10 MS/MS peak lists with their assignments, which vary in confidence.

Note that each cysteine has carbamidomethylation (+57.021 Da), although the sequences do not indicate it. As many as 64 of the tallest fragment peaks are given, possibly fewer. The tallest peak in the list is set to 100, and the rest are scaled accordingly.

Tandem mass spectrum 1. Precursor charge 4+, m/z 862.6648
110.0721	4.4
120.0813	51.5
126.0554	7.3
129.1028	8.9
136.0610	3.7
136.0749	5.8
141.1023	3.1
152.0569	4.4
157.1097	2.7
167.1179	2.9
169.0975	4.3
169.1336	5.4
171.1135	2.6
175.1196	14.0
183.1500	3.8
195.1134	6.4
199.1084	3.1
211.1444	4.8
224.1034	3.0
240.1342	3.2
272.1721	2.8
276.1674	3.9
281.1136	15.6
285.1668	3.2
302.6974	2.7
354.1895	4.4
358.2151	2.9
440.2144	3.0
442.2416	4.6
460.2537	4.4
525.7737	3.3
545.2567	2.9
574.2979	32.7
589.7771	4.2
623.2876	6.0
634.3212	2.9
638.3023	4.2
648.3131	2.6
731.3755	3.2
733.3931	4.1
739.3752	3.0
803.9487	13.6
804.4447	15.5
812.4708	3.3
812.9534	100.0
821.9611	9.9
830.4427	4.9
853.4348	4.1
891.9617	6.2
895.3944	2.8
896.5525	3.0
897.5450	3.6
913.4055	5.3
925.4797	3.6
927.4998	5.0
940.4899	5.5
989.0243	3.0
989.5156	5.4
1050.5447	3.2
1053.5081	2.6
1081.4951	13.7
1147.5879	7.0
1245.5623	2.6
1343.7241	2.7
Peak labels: none
Match: no reliable match
Measured neutral mass: 3446.630 Da

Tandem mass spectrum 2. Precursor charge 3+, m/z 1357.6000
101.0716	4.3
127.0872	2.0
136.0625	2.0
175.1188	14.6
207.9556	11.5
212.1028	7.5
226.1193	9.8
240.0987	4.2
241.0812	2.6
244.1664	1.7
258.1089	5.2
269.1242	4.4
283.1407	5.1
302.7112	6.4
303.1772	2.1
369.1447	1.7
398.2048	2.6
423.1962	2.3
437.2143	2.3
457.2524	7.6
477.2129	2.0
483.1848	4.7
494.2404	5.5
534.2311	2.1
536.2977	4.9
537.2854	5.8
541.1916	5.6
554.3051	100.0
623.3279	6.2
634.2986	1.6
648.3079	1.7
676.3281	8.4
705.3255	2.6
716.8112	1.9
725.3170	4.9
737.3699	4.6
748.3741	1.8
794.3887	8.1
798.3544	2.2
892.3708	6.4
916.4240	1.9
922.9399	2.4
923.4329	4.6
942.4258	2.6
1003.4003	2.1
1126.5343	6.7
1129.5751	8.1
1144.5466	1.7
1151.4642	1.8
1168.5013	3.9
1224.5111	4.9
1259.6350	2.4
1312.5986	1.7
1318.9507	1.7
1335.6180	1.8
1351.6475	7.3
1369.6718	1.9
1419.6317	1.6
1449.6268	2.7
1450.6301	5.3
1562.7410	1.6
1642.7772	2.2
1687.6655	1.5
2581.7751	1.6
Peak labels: none
Match: not identified
Measured neutral mass: 4069.778 Da

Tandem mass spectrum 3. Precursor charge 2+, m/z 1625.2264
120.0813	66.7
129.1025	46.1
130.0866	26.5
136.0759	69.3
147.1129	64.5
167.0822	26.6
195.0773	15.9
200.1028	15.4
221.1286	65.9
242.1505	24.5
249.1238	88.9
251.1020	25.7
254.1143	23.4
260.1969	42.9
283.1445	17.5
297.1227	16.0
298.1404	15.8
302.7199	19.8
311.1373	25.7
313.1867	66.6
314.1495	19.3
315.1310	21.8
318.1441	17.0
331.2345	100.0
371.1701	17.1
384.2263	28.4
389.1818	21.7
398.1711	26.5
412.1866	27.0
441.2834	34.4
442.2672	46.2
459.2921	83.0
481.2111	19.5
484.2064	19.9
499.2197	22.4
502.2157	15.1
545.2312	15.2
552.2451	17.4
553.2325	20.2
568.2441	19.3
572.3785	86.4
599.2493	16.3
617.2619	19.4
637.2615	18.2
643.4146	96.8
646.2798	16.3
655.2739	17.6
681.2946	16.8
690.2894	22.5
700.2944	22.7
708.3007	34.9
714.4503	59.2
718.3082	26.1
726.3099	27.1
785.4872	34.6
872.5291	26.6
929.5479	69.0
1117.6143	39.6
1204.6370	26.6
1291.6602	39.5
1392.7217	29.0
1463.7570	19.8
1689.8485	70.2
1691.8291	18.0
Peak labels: none
Match: unidentified
Measured neutral mass: 3248.438 Da

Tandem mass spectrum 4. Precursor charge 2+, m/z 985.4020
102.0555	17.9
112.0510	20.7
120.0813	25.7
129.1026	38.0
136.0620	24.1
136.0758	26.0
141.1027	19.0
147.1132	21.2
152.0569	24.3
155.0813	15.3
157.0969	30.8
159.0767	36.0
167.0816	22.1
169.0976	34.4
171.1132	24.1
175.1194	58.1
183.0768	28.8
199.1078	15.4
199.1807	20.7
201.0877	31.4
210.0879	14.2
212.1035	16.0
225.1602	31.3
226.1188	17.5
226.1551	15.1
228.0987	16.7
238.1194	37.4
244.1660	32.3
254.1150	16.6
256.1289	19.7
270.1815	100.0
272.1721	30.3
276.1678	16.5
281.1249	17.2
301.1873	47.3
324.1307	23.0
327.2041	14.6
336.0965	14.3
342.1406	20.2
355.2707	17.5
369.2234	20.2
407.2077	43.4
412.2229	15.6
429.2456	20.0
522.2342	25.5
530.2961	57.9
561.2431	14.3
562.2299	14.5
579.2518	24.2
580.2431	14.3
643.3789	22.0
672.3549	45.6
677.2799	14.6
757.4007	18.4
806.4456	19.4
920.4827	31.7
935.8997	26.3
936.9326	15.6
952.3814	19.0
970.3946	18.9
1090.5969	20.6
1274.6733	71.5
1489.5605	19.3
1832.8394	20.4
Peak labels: 175.1194 = y1 +R; 276.1678 = y2 +T; 407.2077 = y3 +M; 522.2342 = y4 +D; 157.0969 = b2 +VG; 270.1815 = b3 +L; 970.3946 = y8-H3PO4; 1489.5605 = y13-H3PO4; 129.1026 = a2; 102.0555 = imm. E; 136.0758 = imm. Y
Match: VGLIGSCTNSS[Phospho]YEDMTR
P(correct): 50%
Close rivals: VGLIGSCTNS[Phospho]SYEDMTR - 45%
Same sequence; the site is what is uncertain.
Measured neutral mass: 1968.789 Da

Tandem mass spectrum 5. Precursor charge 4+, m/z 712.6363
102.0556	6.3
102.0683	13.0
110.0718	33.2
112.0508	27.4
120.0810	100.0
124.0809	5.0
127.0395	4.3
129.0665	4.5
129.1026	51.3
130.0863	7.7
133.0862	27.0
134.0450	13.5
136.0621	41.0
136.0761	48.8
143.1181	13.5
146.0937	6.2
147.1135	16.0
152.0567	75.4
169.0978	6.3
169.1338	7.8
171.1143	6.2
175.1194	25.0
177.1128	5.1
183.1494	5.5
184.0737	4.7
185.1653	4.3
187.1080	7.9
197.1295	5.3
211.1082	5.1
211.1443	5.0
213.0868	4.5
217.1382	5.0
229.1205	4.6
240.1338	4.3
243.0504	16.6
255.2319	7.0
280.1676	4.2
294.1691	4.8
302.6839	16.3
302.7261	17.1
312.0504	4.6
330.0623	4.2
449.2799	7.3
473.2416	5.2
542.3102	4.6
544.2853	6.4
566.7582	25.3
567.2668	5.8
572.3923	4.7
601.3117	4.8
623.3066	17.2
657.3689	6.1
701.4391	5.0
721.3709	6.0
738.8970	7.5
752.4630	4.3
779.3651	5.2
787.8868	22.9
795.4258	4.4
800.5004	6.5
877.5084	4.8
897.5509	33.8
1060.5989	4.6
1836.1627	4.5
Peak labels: none
Match: unassigned
Measured neutral mass: 2846.516 Da

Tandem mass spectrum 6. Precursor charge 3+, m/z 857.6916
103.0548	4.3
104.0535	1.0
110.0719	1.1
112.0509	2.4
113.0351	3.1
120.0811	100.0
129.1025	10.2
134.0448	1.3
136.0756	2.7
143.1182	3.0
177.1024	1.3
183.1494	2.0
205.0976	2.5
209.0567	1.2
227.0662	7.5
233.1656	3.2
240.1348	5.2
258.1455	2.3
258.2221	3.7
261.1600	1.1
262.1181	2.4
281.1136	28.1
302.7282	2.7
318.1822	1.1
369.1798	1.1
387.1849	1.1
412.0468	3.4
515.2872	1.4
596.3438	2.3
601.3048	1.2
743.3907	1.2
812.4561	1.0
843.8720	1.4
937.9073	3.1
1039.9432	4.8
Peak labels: none
Match: no confident match
Measured neutral mass: 2570.053 Da

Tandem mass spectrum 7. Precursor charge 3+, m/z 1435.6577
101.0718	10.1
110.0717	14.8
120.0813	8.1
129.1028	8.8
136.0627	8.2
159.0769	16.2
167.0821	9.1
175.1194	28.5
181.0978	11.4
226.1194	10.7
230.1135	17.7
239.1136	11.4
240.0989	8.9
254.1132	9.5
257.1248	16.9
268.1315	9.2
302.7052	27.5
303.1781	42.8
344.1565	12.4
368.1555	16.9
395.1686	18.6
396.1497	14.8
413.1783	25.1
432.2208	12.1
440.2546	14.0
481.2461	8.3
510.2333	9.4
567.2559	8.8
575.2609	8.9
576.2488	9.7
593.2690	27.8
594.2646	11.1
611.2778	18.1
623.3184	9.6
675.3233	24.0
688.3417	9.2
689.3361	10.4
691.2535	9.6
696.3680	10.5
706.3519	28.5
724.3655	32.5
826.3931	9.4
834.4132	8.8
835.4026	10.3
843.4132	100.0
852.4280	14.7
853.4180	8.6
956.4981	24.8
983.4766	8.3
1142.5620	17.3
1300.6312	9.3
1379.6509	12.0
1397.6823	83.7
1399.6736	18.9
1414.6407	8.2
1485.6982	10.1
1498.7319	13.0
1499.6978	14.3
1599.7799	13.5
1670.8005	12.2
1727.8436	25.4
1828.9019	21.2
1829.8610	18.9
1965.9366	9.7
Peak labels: none
Match: none found
Measured neutral mass: 4303.951 Da

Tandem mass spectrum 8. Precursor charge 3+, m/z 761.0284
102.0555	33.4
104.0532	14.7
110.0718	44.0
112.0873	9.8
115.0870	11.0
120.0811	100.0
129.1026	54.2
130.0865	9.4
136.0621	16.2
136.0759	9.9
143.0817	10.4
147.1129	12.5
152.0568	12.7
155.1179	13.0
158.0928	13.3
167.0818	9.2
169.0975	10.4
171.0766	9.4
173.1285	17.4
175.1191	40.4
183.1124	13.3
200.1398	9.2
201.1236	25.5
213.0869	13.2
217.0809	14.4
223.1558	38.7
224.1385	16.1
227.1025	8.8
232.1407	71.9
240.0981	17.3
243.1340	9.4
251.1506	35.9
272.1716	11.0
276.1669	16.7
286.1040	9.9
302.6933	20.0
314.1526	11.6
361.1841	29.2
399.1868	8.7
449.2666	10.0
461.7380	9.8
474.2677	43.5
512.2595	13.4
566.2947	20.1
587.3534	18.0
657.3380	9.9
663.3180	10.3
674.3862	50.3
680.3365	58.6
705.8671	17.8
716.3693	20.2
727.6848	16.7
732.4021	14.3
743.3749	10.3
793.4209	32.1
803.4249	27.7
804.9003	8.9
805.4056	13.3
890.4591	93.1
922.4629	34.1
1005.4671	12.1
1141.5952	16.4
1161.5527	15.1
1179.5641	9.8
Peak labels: none
Match: unidentified
Measured neutral mass: 2280.063 Da

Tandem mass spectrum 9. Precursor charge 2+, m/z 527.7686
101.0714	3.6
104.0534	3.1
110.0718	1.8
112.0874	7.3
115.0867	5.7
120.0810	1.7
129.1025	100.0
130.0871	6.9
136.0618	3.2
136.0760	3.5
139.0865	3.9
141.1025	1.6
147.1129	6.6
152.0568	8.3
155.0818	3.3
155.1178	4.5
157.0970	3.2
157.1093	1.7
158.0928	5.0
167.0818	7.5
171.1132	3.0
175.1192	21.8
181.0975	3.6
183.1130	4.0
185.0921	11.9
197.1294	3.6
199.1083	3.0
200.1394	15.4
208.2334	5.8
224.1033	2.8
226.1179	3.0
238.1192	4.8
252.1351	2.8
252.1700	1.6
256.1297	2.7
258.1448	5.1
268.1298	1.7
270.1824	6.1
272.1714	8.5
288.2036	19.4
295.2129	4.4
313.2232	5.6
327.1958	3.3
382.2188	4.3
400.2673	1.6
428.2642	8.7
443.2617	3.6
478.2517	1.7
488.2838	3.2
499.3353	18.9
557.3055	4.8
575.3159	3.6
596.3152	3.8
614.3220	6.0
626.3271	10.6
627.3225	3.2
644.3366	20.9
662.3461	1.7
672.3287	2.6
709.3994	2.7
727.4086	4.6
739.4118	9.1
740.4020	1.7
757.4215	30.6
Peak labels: 175.1192 = y1 +R; 288.2036 = y2 +L; 488.2838 = y4 +AE; 200.1394 = b2 +AK; 313.2232 = b3 +L; 157.1093 = y1-H2O; 158.0928 = y1-NH3; 557.3055 = y5-H3PO4; 644.3366 = y6-H3PO4; 757.4215 = y7-H3PO4; 443.2617 = y8-H3PO4^2+; 183.1130 = b2-NH3; 295.2129 = b3-H2O; 112.0874 = imm. R-NH3
Match: AKLSS[Phospho]AELR
P(correct): 50%
Close rivals: AKLS[Phospho]SAELR - 50%
Same sequence; the site is what is uncertain.
Measured neutral mass: 1053.523 Da

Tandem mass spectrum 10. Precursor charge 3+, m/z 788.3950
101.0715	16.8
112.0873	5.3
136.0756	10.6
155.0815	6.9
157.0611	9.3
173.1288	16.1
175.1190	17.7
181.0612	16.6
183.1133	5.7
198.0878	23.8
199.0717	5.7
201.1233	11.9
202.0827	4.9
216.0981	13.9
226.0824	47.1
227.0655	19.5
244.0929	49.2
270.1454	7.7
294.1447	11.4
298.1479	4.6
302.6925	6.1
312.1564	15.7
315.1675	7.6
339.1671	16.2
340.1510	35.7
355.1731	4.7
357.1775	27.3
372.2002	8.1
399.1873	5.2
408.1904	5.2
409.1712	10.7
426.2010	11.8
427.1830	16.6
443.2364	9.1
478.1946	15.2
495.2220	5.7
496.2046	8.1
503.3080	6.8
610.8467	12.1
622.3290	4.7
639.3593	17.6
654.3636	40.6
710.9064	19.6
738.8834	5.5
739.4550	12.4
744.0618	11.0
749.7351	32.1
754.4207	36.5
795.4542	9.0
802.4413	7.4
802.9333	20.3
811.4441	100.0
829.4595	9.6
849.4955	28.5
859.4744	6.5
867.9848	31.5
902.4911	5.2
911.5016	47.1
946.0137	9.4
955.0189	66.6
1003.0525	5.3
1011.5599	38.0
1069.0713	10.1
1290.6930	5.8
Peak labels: 175.1190 = y1 +R; 244.0929 = b2 +QD; 357.1775 = b3 +L; 1011.5599 = b20^2+; 315.1675 = y3-H3PO4; 372.2002 = y4-H3PO4; 443.2364 = y5-H3PO4; 639.3593 = y7-H3PO4; 849.4955 = y9-H3PO4; 503.3080 = y10-H3PO4^2+; 610.8467 = y12-H3PO4^2+; 654.3636 = y13-H3PO4^2+; 710.9064 = y14-H3PO4^2+; 754.4207 = y15-H3PO4^2+; 811.4441 = y16-H3PO4^2+; 867.9848 = y17-H3PO4^2+; 911.5016 = y18-H3PO4^2+; 955.0189 = y19-H3PO4^2+; 1069.0713 = y21-H3PO4^2+; 226.0824 = b2-H2O; 227.0655 = b2-NH3; 339.1671 = b3-H2O; 340.1510 = b3-NH3; 426.2010 = b4-H2O; 427.1830 = b4-NH3; 1003.0525 = b20-NH3^2+; 101.0715 = a1; 216.0981 = a2; 173.1288 = internal LS-CO; 183.1133 = internal LS-H2O; 201.1233 = internal LS; 202.0827 = internal NS; 112.0873 = imm. R-NH3
Match: QDLSSINSISSQRPLPVAGAS[Phospho]R
P(correct): 99%
Close rivals: none in contention
Modified residues: phosphorylation on S21; Matched intensity: 72%; Measured neutral mass: 2362.163 Da; Order taken from the database: Q1-D2, S4-A20

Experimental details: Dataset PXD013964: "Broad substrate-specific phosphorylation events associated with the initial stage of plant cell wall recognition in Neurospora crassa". Source organism: Neurospora crassa. Run on Q Exactive.